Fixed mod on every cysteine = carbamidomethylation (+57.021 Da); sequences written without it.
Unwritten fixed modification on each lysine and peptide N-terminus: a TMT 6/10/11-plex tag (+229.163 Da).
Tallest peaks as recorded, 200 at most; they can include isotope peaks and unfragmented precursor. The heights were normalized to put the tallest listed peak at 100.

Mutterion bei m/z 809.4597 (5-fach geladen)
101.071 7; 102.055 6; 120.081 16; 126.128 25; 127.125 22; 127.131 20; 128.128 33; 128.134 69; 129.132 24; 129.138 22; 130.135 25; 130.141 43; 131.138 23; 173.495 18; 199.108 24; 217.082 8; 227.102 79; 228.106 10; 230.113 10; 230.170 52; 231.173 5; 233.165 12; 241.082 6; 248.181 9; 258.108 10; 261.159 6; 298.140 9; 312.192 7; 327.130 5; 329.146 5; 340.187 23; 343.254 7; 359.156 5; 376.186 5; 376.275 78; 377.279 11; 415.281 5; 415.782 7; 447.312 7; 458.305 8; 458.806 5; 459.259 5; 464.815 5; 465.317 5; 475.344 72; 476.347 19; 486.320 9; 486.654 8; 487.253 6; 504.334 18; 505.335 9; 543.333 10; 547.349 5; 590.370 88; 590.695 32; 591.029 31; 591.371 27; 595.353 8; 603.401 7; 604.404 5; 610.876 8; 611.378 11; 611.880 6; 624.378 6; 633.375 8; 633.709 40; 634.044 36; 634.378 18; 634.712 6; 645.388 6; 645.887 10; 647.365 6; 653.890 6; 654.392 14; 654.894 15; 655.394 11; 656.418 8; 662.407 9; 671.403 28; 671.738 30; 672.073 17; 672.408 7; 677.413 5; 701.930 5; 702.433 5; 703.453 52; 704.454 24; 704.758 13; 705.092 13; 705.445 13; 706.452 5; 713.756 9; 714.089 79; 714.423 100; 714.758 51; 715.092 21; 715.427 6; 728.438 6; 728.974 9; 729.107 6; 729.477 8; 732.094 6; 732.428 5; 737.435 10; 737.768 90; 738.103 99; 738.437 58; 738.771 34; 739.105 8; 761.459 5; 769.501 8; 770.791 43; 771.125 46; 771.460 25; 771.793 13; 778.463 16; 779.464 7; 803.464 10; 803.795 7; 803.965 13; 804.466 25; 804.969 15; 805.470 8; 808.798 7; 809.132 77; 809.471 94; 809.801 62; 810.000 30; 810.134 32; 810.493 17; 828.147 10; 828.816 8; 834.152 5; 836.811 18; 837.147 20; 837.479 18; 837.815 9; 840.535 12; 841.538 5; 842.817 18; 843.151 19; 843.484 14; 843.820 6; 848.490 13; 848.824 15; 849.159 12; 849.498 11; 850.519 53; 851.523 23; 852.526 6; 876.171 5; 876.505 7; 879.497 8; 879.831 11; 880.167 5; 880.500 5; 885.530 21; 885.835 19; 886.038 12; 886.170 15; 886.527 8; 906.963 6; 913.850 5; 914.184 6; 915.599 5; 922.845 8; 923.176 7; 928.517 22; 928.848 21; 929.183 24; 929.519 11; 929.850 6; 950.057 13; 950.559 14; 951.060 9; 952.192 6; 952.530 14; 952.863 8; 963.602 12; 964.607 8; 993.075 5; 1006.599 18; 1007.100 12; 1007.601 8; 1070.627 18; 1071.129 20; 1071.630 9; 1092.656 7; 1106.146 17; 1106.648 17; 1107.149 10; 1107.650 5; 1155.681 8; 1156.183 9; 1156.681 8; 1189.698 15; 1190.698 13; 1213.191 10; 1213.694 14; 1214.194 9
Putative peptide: LGASKPSKPTDEIQAVDTQEAPEIFLDVK
How sure: 99%
Also possible: none found
Chemical formula: C170[13C]16H304N38[15N]4O56
Monoisotopic mass: 4042.2650 Da
Matched intensity: 70%
Observed mass: 4042.262 Da
Residues the ladder does not order: G2-K5, P6-K8, P9-D11, Q19-E20
Fragment matches:
y1	376.275
y2	475.344
y3	590.370
y4	703.453
y5	850.519
y6	963.602
y7	1092.656
y8	1189.698
y8++	595.353
b1	343.254
b5	915.599
b5++	458.305
b8++	728.974
b8+++	486.320
b11++	885.530
b11+++	590.695
b12++	950.057
b12+++	633.709
b13++	1006.599
b13+++	671.403
b14++	1070.627
b14+++	714.089
b15++	1106.146
b15+++	737.768
b16++	1155.681
b16+++	770.791
b17++	1213.191
b18+++	842.817
b20+++	928.517
b21+++	952.192
internal PT	199.108
internal TD	217.082
internal PE	227.102
internal TQ	230.113
internal IF-CO	233.165
internal QE	258.108
internal IF	261.159
internal EAP	298.140
internal QEA	329.146
internal PEI	340.187
internal TQE	359.156
internal FLD	376.186
internal PEIF	487.253
imm Q	101.071
imm E	102.055
imm F	120.081
intact tag	230.170
tag reporter	126.128
tag reporter	127.125
tag reporter	127.131
tag reporter	128.128
tag reporter	128.134
tag reporter	129.132
tag reporter	129.138
tag reporter	130.135
tag reporter	130.141
tag reporter	131.138
internal PE isotope	228.106
intact tag isotope	231.173
y1 isotope	377.279
b5++ isotope	458.806
y2 isotope	476.347
b8+++ isotope	486.654
b11+++ isotope	591.029
y3 isotope	591.371
b12+++ isotope	634.044
b12+++ 2nd isotope	634.378
b12+++ 3rd isotope	634.712
b13+++ isotope	671.738
b13+++ 2nd isotope	672.073
b13+++ 3rd isotope	672.408
y4 isotope	704.454
b14+++ isotope	714.423
b14+++ 2nd isotope	714.758
b14+++ 3rd isotope	715.092
b8++ isotope	729.477
b15+++ isotope	738.103
b15+++ 2nd isotope	738.437
b15+++ 3rd isotope	738.771
b16+++ isotope	771.125
b16+++ 2nd isotope	771.460
b16+++ 3rd isotope	771.793
b18+++ isotope	843.151
b18+++ 2nd isotope	843.484
b18+++ 3rd isotope	843.820
y5 isotope	851.523
y5 2nd isotope	852.526
b11++ isotope	886.038
b20+++ isotope	928.848
b20+++ 2nd isotope	929.183
b20+++ 3rd isotope	929.519
b12++ isotope	950.559
b12++ 2nd isotope	951.060
b21+++ isotope	952.530
b21+++ 2nd isotope	952.863
y6 isotope	964.607
b13++ isotope	1007.100
b13++ 2nd isotope	1007.601
b14++ isotope	1071.129
b14++ 2nd isotope	1071.630
b15++ isotope	1106.648
b15++ 2nd isotope	1107.149
b15++ 3rd isotope	1107.650
b16++ isotope	1156.183
b16++ 2nd isotope	1156.681
y8 isotope	1190.698
b17++ isotope	1213.694
b17++ 2nd isotope	1214.194

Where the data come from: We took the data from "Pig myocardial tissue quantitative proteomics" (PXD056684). The sample was taken from Sus scrofa domesticus. Sample details: strain: Large White; material: myocardial tissue. The digestion used trypsin. These are HCD spectra acquired on Orbitrap Fusion.